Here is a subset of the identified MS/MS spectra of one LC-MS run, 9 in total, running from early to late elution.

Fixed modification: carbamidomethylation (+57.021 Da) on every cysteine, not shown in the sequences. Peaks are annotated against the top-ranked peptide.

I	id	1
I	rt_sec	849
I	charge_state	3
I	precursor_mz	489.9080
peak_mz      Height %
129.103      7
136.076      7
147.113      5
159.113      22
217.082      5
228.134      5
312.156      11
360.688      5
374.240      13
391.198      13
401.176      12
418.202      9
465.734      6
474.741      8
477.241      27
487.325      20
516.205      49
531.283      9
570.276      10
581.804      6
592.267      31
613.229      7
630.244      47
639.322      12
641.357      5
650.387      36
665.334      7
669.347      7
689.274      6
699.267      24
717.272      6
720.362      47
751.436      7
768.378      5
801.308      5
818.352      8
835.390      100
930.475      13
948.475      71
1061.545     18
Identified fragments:
147.113	y1
374.240	y3
487.325	y4
650.387	y5
751.436	y6
401.176	b3
516.205	b4
630.244	b5
129.103	y1-H2O
699.267	b6-H2O
801.308	b7-NH3
391.198	internal-YIN
136.076	imm. Y
Proposed peptides: {"REDDNSTYINIK": "99%"}
Molecular formula: C61H98N18O24
Explained intensity: 34%
Bond coverage: 8 of 11
Protein match: ATP phosphoribosyltransferase (PPAR00522_LOCUS22255, A0A7S0VXH2)
Order not shown by the fragments: R1-D3, N10-I11
Apparently also in the isolation window: SVDTLLDKDSNTR, 3+, precursor 488.58. Ions: y4 477.241, y5 592.267, y6 720.362, y7 835.390, y8 948.475

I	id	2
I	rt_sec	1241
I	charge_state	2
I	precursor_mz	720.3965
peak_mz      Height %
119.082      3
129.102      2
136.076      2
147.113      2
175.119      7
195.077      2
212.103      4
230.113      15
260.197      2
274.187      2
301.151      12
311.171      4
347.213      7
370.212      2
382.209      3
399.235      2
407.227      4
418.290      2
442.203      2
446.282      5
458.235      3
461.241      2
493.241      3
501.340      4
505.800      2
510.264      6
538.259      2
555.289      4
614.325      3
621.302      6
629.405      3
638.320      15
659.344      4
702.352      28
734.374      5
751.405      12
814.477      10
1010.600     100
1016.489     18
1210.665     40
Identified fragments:
147.113	y1
260.197	y2
501.340	y4
629.405	y5
814.477	y7
1010.600	y9
505.800	y9²⁺
230.113	b2
301.151	b3
129.102	y1-H2O
212.103	b2-H2O
311.171	internal-PVN
382.209	internal-PVNA
442.203	internal-NAQQ
510.264	internal-PVNAQ
Proposed peptides: {"TQAEPVNAQQILK": "99%"}
Molecular formula: C62H106N18O21
Explained intensity: 48%
Bond coverage: 8 of 12
Protein match: Uncharacterized protein (PPAR00522_LOCUS695, A0A7S0UMR7)
Order not shown by the fragments: T1-Q2, P5-V6, N7-A8, Q10-I11

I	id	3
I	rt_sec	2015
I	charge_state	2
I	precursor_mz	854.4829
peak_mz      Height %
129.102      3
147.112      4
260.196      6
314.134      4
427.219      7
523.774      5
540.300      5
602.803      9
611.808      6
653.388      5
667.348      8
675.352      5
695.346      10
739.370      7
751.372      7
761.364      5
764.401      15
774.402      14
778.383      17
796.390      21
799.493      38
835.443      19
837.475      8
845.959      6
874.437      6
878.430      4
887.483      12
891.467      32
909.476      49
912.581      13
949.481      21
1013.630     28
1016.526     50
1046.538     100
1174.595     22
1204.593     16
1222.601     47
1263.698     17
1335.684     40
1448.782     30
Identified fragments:
147.112	y1
260.196	y2
799.493	y7
912.581	y8
1013.630	y9
695.346	b7
796.390	b8
909.476	b9
1222.601	b12
611.808	b12²⁺
1335.684	b13
1448.782	b14
129.102	y1-H2O
778.383	b8-H2O
891.467	b9-H2O
1204.593	b12-H2O
602.803	b12-H2O²⁺
667.348	a7
845.959	precursor-NH3²⁺
314.134	internal-PSE
427.219	internal-IPSE
540.300	internal-PSELL
653.388	internal-PSELLL
Proposed peptides: {"GLSSVNHTIPSELLLK": "90%"}
Molecular formula: C76H130N20O24
Explained intensity: 56%
Bond coverage: 7 of 15
Protein match: Uncharacterized protein (PPAR00522_LOCUS17100, A0A7S0YMV7)
Order not shown by the fragments: G1-H7, P10-E12

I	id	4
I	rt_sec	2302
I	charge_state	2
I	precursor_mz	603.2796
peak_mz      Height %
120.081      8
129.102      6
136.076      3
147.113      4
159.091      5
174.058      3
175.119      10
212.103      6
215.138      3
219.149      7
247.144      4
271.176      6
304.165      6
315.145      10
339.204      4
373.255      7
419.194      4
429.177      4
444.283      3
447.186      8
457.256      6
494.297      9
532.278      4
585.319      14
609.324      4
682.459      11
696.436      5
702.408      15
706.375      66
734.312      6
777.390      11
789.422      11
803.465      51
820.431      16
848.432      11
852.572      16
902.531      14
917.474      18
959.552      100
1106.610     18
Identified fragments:
147.113	y1
494.297	y4
609.324	y5
706.375	y6
917.474	y8
174.058	b1
129.102	y1-H2O
447.186	internal-PDSF
120.081	imm. F
Proposed peptides: {"(ac)-MDPNPDSFIK": "99%"}
Molecular formula: C53H80N12O18S
Explained intensity: 24%
Bond coverage: 6 of 9
Protein match: Uncharacterized protein (PPAR00522_LOCUS380, A0A7S0UM43)
Order not shown by the fragments: P3-N4, S7-I9
Apparently also in the isolation window: VFGVTTLDVVR, 2+, precursor 603.35. Ions: y1 175.119, b2 247.144, b3 304.165, y3 373.255, y7 803.465, y8 902.531, y9 959.552

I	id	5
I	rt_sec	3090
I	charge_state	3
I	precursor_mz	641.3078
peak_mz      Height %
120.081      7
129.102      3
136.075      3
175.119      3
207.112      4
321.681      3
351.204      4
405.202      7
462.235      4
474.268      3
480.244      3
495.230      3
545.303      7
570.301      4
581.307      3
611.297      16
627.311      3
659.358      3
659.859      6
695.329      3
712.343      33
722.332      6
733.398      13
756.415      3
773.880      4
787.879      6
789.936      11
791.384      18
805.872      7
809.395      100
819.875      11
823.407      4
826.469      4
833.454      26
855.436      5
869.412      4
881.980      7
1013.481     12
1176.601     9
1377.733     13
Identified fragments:
175.119	y1
611.297	y4
712.343	y5
809.395	y6
405.202	y6²⁺
1013.481	y8
791.384	y6-H2O
480.244	b5-H2O
627.311	b6-H2O
120.081	imm. F
136.075	imm. Y
Proposed peptides: {"EGPLTFYTGFPTYCIR": "90%"}
Molecular formula: C90H128N20O25S
Explained intensity: 53%
Bond coverage: 5 of 15
Protein match: Uncharacterized protein (PPAR00522_LOCUS8147, A0A6U0UXS4)
Order not shown by the fragments: E1-T8, G9-F10, Y13-I15

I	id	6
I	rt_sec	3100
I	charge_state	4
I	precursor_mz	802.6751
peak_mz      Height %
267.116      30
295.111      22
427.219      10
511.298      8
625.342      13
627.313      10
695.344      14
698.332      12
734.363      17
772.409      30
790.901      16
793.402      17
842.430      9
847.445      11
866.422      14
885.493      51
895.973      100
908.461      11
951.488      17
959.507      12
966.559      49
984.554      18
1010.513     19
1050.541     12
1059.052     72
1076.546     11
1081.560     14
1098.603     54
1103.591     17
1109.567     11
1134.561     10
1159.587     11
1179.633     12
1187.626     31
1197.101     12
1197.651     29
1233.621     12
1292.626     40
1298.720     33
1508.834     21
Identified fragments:
511.298	y4
625.342	y5
772.409	y6
885.493	y7
984.554	y8
1098.603	y9
1298.720	y11
1103.591	y19²⁺
1187.626	y21²⁺
295.111	b2
267.116	a2
427.219	internal-PLSE
698.332	internal-PLKDDE
Proposed peptides: {"MYLPLSEPAPLKDDEPITVNVLFNHVQK": "90%"}
Molecular formula: C147H231N35O43S
Explained intensity: 36%
Bond coverage: 10 of 27
Protein match: pyruvate decarboxylase (PPAR00522_LOCUS19080, A0A7S0VED7)
Order not shown by the fragments: M1-Y2, L3-E7, P8-A9, P10-I17, T18-V19, H25-K28

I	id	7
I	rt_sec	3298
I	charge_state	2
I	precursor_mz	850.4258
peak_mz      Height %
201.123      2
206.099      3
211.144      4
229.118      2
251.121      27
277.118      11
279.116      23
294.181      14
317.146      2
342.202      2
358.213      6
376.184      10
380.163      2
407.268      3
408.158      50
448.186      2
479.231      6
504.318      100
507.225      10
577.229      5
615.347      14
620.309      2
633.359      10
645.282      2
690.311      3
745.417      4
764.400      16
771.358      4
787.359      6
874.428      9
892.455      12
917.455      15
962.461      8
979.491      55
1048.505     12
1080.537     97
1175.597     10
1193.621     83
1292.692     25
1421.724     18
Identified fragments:
294.181	y2
407.268	y3
504.318	y4
633.359	y5
764.400	y6
892.455	y7
979.491	y8
1080.537	y9
1193.621	y10
1292.692	y11
1421.724	y12
279.116	b2
408.158	b3
507.225	b4
620.309	b5
615.347	y5-H2O
962.461	y8-NH3
251.121	a2
380.163	a3
479.231	a4
201.123	internal-EV-CO
211.144	internal-PL
229.118	internal-EV
277.118	internal-FE
317.146	internal-TSQ
342.202	internal-EVL
358.213	internal-PLF
376.184	internal-FEV
448.186	internal-TSQM
Proposed peptides: {"MFEVLTSQMEPLFK": "99%"}
Molecular formula: C78H122N16O22S2
Explained intensity: 90%
Bond coverage: 11 of 13
Protein match: Plastid triose phosphate isomerase (A6XGS7)
Order not shown by the fragments: M1-F2, F13-K14

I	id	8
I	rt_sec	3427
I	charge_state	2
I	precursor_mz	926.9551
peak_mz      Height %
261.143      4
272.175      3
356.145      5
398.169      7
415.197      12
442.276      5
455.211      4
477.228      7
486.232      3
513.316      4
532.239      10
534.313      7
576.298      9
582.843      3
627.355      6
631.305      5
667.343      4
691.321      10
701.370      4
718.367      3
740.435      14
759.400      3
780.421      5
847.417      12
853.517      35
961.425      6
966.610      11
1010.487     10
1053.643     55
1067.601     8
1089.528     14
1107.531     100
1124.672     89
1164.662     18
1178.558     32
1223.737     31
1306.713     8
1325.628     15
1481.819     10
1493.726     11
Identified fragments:
477.228	y4
576.298	y5
691.321	y6
847.417	y8
1010.487	y9
1107.531	y10
1178.558	y11
1325.628	y12
415.197	b3
1089.528	y10-H2O
272.175	a2
532.239	internal-PYGVD
631.305	internal-PYGVDV
Proposed peptides: {"WLDLFAPYGVDVSQDK": "99%"}
Molecular formula: C87H125N19O26
Explained intensity: 40%
Bond coverage: 9 of 15
Protein match: Uncharacterized protein (PPAR00522_LOCUS1068, A0A7S0UJR2)
Order not shown by the fragments: W1-D3, G9-V10, S13-K16
Apparently also in the isolation window: GESPEEVASILLNAPGLR, 2+, precursor 926.49. Ions: y4 442.276, y5 513.316, y6 627.355, y7 740.435, y9 966.610, y10 1053.643, y11 1124.672

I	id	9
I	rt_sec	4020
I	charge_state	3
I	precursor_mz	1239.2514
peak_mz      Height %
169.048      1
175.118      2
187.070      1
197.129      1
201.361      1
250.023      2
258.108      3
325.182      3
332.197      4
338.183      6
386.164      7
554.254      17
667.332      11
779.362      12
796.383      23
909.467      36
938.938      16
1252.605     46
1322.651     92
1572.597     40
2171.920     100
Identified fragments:
175.118	y1
338.183	y2
554.254	y4
667.332	y5
796.383	y6
909.467	y7
1322.651	y11
187.070	b2
258.108	b3
386.164	b4
779.362	y6-NH3
Proposed peptides: {"DAAQISM(ox)GTEISQDDLSNIQM(ox)LADQVIELSEYR": "90%"}
Molecular formula: C154H251N41O61S2
Explained intensity: 49%
Bond coverage: 10 of 32
Protein match: Nop domain-containing protein (PPAR00522_LOCUS10683, A0A7S0YG14)
Order not shown by the fragments: D1-A2, I5-L22, A23-V26, S30-E31

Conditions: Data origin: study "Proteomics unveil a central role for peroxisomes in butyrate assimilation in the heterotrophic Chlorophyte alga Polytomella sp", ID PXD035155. Sample species: Polytomella sp. SAG 198.80. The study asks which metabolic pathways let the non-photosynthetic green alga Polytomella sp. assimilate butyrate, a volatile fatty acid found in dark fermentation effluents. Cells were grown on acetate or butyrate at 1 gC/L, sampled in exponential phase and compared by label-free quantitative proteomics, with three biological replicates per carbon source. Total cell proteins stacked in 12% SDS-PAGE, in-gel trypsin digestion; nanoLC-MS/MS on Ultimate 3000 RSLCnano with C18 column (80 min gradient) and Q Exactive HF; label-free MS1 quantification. The digest was prepared with trypsin. The data come from Q Exactive HF.